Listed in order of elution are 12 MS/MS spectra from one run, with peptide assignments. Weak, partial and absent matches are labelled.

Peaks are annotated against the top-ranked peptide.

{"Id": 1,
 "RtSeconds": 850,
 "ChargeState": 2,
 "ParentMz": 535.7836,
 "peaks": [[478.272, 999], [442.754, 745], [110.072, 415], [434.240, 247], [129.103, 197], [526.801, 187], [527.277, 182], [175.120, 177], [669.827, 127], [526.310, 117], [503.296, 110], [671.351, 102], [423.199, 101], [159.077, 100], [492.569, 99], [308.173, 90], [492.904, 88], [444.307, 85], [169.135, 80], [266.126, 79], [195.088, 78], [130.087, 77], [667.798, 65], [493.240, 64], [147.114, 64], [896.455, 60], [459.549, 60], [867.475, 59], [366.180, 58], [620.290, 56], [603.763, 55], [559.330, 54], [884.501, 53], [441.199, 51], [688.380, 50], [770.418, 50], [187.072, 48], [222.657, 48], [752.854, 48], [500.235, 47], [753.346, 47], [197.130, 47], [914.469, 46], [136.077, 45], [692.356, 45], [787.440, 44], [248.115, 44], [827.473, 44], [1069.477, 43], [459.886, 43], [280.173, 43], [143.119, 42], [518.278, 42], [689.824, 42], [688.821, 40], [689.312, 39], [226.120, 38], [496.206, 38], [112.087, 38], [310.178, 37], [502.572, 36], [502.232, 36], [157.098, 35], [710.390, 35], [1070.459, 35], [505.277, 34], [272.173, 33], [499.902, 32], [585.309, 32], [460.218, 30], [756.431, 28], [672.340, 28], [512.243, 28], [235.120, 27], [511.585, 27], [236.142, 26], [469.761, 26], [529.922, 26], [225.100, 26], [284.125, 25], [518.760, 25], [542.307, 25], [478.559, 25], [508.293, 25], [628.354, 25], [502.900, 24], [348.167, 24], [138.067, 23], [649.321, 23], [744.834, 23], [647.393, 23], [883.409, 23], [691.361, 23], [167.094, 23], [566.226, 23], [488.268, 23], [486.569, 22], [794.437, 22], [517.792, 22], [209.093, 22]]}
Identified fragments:
175.120	y1
444.307	y3
559.330	y4
280.173	y4^2
688.380	y5
787.440	y6
884.501	y7
442.754	y7^2
478.272	y8^2
187.072	b2
284.125	b3
512.243	b5
896.455	b8
542.307	y4-NH3
671.351	y5-NH3
770.418	y6-NH3
867.475	y7-NH3
434.240	y7-NH3^2
469.761	y8-NH3^2
159.077	a2
527.277	p-NH3^2
169.135	PV-CO internal
197.130	PV internal
441.199	PVED internal
710.390	PVEDLR internal
112.087	R-NH3 immonium
Best hit: DAPVEDLRR [99%]

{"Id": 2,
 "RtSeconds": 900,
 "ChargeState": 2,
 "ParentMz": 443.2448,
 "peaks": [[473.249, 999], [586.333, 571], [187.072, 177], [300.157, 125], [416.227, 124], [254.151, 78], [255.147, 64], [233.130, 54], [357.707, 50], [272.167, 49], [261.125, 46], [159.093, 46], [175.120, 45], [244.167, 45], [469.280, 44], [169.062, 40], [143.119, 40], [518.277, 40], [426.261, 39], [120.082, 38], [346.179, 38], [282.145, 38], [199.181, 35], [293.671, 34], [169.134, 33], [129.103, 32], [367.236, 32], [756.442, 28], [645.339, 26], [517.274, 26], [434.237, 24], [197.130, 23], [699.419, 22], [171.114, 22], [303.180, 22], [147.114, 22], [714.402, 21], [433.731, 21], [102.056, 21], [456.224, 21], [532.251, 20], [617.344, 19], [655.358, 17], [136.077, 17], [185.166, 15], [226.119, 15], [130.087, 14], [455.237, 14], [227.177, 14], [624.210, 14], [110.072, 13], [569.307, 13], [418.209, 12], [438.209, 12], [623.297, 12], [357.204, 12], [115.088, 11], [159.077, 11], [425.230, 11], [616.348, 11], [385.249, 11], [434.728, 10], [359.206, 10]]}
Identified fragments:
175.120	y1
359.206	y3
416.227	y4
473.249	y5
586.333	y6
293.671	y6^2
699.419	y7
756.442	y8
187.072	b2
300.157	b3
255.147	y2-NH3
455.237	y5-H2O
456.224	y5-NH3
569.307	y6-NH3
169.062	b2-H2O
282.145	b3-H2O
102.056	a1
159.077	a2
434.237	p-H2O^2
434.728	p-NH3^2
143.119	GI-CO internal
171.114	GI internal
199.181	II-CO internal
227.177	II internal
Best hit: EGIIGGSPR [99%]

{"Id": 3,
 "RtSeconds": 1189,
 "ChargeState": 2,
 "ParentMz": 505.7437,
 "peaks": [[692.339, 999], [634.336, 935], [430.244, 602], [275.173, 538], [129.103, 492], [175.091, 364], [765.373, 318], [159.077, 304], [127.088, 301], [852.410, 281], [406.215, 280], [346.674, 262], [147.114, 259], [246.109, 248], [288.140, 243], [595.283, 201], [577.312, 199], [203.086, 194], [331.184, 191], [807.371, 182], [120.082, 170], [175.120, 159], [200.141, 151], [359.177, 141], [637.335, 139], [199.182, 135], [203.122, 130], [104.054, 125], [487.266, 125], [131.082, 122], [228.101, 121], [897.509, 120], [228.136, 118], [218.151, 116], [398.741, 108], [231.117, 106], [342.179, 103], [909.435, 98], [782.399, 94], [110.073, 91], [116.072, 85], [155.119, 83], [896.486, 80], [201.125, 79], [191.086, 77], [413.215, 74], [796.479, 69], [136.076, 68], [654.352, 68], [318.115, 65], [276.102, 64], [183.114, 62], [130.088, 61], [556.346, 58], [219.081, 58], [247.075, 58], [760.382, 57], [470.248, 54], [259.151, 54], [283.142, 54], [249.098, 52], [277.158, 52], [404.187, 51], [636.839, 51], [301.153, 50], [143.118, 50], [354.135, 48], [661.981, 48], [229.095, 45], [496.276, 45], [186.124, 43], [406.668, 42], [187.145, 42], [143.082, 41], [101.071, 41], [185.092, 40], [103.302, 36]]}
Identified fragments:
175.120	y1
430.244	y4
577.312	y5
634.336	y6
765.373	y7
852.410	y8
909.435	y9
159.077	b2
246.109	b3
413.215	y4-NH3
228.101	b3-H2O
131.082	a2
276.102	GSM internal
104.054	M immonium
120.082	F immonium
Best hit: TGSMGFPGTR [99%]

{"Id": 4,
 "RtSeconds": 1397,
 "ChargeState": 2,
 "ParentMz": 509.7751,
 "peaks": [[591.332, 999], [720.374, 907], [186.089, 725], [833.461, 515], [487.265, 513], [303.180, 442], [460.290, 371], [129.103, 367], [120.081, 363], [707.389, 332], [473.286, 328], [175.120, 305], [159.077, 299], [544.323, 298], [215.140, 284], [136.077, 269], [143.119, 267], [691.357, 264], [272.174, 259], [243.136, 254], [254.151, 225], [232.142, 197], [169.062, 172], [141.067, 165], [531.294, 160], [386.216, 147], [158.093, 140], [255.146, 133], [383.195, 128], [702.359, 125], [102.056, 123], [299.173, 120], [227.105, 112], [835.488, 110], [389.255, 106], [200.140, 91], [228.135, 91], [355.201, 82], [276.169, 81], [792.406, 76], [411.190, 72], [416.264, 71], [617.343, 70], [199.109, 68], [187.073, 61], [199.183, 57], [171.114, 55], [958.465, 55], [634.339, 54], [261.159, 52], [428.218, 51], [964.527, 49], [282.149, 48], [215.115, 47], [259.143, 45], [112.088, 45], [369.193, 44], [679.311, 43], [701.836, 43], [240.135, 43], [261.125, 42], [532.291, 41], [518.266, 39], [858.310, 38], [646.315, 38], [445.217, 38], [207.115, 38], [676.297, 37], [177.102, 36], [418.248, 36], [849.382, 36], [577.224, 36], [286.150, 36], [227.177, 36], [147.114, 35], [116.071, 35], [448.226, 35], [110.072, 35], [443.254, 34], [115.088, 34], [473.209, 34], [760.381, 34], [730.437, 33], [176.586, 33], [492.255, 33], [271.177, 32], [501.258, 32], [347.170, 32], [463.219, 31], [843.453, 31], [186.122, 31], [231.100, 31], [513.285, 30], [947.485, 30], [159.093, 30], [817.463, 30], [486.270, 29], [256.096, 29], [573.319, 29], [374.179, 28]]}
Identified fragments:
175.120	y1
276.169	y2
389.255	y3
460.290	y4
591.332	y5
720.374	y6
833.461	y7
186.089	b2
299.173	b3
428.218	b4
259.143	y2-NH3
573.319	y5-H2O
702.359	y6-H2O
169.062	b2-NH3
282.149	b3-NH3
411.190	b4-NH3
158.093	a2
271.177	a3
501.258	p-NH3^2
374.179	LEM internal
445.217	LEMA internal
102.056	E immonium
112.088	R-NH3 immonium
Best hit: ANLEMAITR [99%]

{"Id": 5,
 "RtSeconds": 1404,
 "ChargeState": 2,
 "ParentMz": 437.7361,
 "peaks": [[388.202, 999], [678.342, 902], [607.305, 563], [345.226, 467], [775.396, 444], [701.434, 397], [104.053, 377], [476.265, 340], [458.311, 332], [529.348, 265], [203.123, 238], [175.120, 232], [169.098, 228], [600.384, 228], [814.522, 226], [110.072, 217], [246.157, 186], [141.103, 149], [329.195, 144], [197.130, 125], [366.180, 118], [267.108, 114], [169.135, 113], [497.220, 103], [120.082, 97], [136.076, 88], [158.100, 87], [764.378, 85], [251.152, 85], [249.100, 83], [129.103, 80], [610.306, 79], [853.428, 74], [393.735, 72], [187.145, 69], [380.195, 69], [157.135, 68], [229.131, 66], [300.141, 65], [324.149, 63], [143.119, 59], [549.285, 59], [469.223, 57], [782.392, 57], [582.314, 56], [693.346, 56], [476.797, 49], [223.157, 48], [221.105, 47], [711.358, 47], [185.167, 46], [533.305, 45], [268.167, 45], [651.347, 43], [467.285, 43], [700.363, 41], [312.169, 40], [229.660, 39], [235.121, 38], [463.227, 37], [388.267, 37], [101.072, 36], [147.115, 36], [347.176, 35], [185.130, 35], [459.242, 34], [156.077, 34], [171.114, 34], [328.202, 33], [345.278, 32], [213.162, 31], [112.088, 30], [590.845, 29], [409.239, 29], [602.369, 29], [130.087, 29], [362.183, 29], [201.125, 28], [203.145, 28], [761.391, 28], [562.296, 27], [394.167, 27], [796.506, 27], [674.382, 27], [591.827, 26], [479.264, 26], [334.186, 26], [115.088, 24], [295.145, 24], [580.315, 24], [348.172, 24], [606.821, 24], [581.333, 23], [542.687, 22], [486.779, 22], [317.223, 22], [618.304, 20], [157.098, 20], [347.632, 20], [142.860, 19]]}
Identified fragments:
175.120	y1
329.195	y3
476.265	y4
607.305	y5
678.342	y6
775.396	y7
388.202	y7^2
197.130	b2
268.167	b3
312.169	y3-NH3
459.242	y4-NH3
169.135	a2
141.103	PA-CO internal
169.098	PA internal
300.141	PAM internal
104.053	M immonium
112.088	R-NH3 immonium
120.082	F immonium
Best hit: VPAMFGPR [99%]
Likely also present: MVEHLTAALVAR (3+), giving y2 246.157, y3 345.226, y4 458.311, b4 497.220, y5 529.348, y6 600.384, b5 610.306, y7 701.434, b6 711.358, b7 782.392, y8 814.522, b8 853.428

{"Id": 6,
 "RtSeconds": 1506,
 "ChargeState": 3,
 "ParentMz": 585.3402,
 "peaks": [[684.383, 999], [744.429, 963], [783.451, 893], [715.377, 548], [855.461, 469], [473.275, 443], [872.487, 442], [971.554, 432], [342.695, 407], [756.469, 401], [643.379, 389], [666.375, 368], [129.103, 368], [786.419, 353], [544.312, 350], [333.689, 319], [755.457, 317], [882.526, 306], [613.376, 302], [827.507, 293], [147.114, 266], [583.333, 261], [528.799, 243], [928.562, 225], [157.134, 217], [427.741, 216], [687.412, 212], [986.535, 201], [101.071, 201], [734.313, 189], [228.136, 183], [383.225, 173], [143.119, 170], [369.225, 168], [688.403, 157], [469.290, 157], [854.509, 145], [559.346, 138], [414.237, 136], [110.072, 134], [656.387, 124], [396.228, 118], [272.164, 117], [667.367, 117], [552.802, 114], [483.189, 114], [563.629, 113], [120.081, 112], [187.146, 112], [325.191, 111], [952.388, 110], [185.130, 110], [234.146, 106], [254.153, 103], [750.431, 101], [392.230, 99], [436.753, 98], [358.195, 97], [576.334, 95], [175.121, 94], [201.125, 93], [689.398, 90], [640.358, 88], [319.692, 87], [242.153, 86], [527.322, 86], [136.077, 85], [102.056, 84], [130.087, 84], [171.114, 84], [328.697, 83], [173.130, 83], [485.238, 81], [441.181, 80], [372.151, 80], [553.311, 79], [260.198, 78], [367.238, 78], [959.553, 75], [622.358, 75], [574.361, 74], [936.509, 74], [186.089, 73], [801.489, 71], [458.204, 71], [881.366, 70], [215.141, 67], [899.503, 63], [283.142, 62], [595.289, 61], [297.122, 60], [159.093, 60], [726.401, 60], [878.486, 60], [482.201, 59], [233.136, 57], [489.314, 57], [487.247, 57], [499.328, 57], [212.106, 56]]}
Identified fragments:
147.114	y1
260.198	y2
187.146	y3^2
559.346	y5
687.412	y7
744.429	y8
872.487	y9
436.753	y9^2
971.554	y10
469.290	b4
583.333	b5
684.383	b6
342.695	b6^2
783.451	b7
392.230	b7^2
882.526	b8
129.103	y1-H2O
130.087	y1-NH3
855.461	y9-NH3
427.741	y9-H2O^2
666.375	b6-H2O
333.689	b6-H2O^2
383.225	b7-H2O^2
656.387	a6
755.457	a7
173.130	TV-CO internal
186.089	QG internal
201.125	TV internal
228.136	IN internal
414.237	NTVV internal
101.071	Q immonium
Best hit: RQAINTVVQGGAADIIK [99%]
Likely also present: ALSIAPSDAGLR (2+), giving y1 175.121, b2 185.130, b3 272.164, y7 715.377, y8 786.419, y9 899.503, y10 986.535

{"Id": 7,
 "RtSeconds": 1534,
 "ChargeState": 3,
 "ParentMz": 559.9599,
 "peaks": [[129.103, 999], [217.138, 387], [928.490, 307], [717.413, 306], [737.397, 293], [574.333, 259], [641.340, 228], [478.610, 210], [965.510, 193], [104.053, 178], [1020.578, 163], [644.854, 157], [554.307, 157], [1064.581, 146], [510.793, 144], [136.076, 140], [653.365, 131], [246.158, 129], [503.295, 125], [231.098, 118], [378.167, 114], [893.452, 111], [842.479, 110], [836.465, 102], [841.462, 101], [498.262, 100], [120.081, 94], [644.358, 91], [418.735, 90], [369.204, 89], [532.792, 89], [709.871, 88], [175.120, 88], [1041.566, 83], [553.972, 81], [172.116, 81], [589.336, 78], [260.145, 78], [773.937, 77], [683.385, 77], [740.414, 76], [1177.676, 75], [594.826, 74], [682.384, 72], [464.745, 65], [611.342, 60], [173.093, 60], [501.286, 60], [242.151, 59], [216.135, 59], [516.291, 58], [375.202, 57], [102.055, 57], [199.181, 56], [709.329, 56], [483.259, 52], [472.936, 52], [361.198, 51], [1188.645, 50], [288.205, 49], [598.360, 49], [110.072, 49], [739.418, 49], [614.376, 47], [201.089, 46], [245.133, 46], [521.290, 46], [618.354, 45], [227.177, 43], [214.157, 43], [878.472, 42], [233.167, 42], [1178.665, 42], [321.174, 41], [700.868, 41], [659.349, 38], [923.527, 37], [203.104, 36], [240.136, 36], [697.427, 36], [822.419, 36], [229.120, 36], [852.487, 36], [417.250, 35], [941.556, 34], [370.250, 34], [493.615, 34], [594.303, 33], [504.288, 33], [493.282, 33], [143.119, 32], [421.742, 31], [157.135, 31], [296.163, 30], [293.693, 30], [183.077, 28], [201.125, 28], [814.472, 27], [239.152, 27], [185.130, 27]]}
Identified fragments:
175.120	y1
288.205	y2
417.250	y3
554.307	y4
641.340	y5
321.174	y5^2
740.414	y6
841.462	y7
928.490	y8
464.745	y8^2
1041.566	y9
521.290	y9^2
1188.645	y10
594.826	y10^2
659.349	y11^2
709.871	y12^2
260.145	b2
700.868	y12-H2O^2
378.167	TEF internal
102.055	E immonium
104.053	M immonium
110.072	H immonium
120.081	F immonium
Best hit: MKTEFISTVSHELR [99%]
Likely also present: MIKQIVEVYAKEAR (3+), giving b2 245.133, y2 246.158, y3 375.202, b4 501.286, y4 503.295, y5 574.333, b5 614.376, y6 737.397, y7 836.465, b8 941.556, y8 965.510, y9 1064.581

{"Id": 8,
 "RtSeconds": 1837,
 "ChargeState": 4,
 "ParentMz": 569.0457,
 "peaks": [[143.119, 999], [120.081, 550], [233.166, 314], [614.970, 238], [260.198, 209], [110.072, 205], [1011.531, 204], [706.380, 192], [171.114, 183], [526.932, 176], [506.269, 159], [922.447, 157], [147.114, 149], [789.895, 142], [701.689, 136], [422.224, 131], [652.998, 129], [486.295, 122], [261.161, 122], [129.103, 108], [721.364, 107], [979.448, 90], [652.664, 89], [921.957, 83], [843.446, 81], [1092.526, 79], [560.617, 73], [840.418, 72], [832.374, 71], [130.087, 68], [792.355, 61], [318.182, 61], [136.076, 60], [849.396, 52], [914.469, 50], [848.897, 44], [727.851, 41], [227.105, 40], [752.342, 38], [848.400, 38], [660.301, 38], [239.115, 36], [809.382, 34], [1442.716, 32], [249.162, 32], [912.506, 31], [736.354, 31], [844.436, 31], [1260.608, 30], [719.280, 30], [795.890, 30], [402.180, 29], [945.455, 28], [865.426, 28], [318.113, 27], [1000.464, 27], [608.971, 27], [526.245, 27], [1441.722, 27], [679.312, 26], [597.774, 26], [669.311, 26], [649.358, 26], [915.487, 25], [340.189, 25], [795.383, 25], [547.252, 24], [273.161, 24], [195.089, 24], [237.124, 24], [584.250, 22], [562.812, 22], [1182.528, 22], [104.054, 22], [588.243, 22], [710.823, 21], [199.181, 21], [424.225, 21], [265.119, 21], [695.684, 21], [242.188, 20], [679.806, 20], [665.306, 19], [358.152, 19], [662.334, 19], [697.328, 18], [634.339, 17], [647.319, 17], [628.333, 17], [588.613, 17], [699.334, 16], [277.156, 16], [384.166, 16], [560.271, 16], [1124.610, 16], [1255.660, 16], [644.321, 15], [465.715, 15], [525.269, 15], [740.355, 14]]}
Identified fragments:
147.114	y1
260.198	y2
486.295	y4
649.358	y5
706.380	y6
843.446	y7
422.224	y7^2
914.469	y8
1011.531	y9
506.269	y9^2
1124.610	y10
562.812	y10^2
1255.660	y11
628.333	y11^2
1441.722	y13
721.364	y13^2
789.895	y14^2
526.932	y14^3
840.418	y15^2
560.617	y15^3
921.957	y16^2
614.970	y16^3
652.664	y17^3
701.689	y18^3
171.114	b2
318.182	b3
129.103	y1-H2O
130.087	y1-NH3
242.188	y2-H2O
143.119	a2
195.089	HG internal
227.105	PE internal
233.166	IF-CO internal
237.124	YT-CO internal
239.115	TH internal
249.162	IY-CO internal
261.161	IF internal
265.119	YT internal
277.156	IY internal
318.113	GEM internal
340.189	PEL internal
358.152	HGY internal
384.166	YTH-H2O internal
402.180	YTH internal
424.225	FIY internal
526.245	PAHGY internal
104.054	M immonium
110.072	H immonium
120.081	F immonium
136.076	Y immonium
652.998	y17^3 M+1
1442.716	y13 M+1
Best hit: GIFIYTHGEMLPAHGYPELK [99%]

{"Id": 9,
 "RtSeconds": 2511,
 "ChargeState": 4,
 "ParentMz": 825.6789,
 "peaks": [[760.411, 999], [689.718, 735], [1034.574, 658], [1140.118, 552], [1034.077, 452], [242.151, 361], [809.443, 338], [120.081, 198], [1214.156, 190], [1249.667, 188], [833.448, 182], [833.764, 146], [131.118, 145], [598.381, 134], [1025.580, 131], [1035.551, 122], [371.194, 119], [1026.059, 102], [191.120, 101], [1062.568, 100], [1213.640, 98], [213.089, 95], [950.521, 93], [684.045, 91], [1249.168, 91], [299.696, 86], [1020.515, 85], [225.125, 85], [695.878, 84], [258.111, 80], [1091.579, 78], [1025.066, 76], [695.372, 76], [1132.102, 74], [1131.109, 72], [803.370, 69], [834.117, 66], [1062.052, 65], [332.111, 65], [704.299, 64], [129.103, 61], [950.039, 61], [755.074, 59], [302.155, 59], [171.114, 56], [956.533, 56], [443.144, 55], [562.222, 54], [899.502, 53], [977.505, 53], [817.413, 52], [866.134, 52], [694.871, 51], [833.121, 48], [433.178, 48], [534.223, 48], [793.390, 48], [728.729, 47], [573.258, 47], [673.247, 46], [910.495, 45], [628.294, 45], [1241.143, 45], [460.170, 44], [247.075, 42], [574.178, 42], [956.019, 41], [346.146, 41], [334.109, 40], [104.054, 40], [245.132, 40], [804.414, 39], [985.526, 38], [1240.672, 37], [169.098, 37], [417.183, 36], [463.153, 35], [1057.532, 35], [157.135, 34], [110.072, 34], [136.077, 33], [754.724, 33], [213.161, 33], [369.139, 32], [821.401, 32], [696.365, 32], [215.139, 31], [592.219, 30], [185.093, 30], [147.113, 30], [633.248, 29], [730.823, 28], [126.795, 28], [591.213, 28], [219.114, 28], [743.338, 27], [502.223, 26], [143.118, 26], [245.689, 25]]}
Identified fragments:
598.381	y5
299.696	y5^2
899.502	y15^2
950.039	y16^2
1034.077	y18^2
689.718	y18^3
1091.579	y19^2
1140.118	y20^2
760.411	y20^3
1213.640	y21^2
809.443	y21^3
1249.168	y22^2
833.121	y22^3
866.134	y23^3
242.151	b2
371.194	b3
573.258	b5
704.299	b6
803.370	b7
1025.066	y18-H2O^2
1025.580	y18-NH3^2
1131.109	y20-H2O^2
1240.672	y22-NH3^2
225.125	b2-NH3
143.118	VA-CO internal
169.098	PA internal
171.114	VA internal
185.093	PS internal
191.120	AF-CO internal
213.089	PD internal
213.161	LV internal
219.114	AF internal
245.132	FP internal
247.075	DM internal
258.111	QE internal
302.155	MVA internal
332.111	ESD internal
334.109	SDM internal
346.146	DMV internal
417.183	DMVA internal
433.178	SDMV internal
460.170	QESD internal
463.153	ESDM internal
104.054	M immonium
120.081	F immonium
1034.574	y18^2 M+1
1249.667	y22^2 M+1
Best hit: IQESDMVAFPDPATFQLVAWRPSDRPVAR [90%]

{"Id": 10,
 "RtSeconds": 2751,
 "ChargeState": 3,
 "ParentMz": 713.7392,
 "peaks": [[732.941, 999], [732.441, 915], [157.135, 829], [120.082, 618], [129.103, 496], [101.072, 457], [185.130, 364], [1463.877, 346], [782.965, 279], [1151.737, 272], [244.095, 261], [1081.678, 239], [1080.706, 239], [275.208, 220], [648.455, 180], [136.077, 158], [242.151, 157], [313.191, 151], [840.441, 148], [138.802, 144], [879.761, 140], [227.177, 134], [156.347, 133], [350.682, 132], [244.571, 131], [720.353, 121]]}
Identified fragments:
275.208	y2
648.455	y5
1080.706	y9
1151.737	y10
1463.877	y13
732.441	y13^2
782.965	y14^2
185.130	b2
313.191	b3
129.103	y1-H2O
157.135	a2
227.177	LL internal
242.151	IQ internal
244.095	QD internal
101.072	Q immonium
120.082	F immonium
732.941	y13^2 M+1
Best hit: AIQDFTPSQATAFIFLLKK [90%]

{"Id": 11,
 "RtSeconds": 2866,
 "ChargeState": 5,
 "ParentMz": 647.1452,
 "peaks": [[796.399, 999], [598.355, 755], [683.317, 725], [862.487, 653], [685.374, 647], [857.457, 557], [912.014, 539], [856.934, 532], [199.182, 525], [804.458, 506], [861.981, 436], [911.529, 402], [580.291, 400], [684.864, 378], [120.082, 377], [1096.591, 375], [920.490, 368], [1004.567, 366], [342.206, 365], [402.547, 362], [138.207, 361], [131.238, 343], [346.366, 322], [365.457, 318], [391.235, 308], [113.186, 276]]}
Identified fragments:
598.355	y12^2
804.458	y16^2
861.981	y17^2
911.529	y18^2
683.317	b7
796.399	b8
342.206	ILD internal
862.487	y17^2 M+1
Best hit: DGRPADAILDAADEVDADLIVIGSTGKHGALR [60%]; else something unlisted [40%]

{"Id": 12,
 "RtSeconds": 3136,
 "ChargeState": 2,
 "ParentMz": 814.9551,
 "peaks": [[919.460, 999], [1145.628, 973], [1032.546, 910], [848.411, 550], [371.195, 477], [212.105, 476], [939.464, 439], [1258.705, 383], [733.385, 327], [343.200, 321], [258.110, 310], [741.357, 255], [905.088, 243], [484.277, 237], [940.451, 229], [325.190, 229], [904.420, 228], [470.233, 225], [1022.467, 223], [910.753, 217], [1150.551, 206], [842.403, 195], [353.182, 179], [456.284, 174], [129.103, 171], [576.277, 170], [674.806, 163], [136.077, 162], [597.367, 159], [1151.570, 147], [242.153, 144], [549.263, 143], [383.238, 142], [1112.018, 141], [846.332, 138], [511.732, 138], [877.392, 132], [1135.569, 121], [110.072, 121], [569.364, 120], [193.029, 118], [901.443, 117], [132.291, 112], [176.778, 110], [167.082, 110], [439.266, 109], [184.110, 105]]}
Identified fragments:
549.263	y5
733.385	y7
848.411	y8
919.460	y9
1032.546	y10
1145.628	y11
1258.705	y12
258.110	b3
371.195	b4
484.277	b5
597.367	b6
901.443	y9-H2O
353.182	b4-H2O
343.200	a4
456.284	a5
242.153	AGL internal
Best hit: EAGLILLADAIEASSR [99%]

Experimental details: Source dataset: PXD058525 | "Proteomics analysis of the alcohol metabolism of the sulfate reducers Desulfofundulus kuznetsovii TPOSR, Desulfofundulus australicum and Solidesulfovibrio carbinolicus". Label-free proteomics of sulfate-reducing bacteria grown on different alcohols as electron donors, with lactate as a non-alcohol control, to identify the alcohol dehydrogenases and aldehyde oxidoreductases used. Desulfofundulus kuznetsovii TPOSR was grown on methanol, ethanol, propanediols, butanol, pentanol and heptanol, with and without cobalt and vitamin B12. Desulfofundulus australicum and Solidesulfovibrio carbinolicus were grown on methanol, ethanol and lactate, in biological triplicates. Sample details: material: cells; genotype: wild type; treatment: electron donor: methanol; dose: 20 mM; medium: sulfate basal medium with cobalt and vitamin B12; time: mid-exponential phase. Enzymatic digestion was performed using trypsin. How were the spectra acquired? On Orbitrap Exploris 480, using HCD.